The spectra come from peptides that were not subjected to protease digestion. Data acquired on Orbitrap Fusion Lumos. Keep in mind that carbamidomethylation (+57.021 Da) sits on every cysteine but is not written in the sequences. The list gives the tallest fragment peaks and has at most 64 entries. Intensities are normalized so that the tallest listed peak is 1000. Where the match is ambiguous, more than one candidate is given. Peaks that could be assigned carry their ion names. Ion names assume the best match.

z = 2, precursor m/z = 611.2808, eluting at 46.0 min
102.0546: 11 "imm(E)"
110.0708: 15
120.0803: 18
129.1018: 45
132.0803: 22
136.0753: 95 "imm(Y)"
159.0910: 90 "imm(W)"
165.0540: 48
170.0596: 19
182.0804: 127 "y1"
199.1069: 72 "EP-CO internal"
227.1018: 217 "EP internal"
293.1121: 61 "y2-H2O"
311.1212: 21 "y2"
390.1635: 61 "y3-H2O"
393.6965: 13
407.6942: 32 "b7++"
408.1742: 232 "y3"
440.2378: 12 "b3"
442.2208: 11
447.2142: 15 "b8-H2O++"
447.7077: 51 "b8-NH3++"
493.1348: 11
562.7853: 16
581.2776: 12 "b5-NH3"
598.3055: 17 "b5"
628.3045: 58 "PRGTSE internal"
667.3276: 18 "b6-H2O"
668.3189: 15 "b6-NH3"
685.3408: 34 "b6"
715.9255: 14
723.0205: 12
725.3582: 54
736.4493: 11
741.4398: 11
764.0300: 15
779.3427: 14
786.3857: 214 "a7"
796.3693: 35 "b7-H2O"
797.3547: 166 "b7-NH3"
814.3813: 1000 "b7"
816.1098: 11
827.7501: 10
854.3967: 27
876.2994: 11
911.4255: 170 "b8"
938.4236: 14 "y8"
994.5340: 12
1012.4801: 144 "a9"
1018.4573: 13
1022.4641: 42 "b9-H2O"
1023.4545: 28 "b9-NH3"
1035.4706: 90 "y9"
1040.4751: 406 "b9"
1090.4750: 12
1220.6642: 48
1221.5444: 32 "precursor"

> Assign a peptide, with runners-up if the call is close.
WPRGTSEPEY
Confidence: almost certain

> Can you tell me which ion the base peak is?
It is b7 at m/z 814.3813: the first 7 residues (WPRGTSE), charge 1+.

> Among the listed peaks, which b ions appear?
b3, b5, b6, b7, b8 and b9.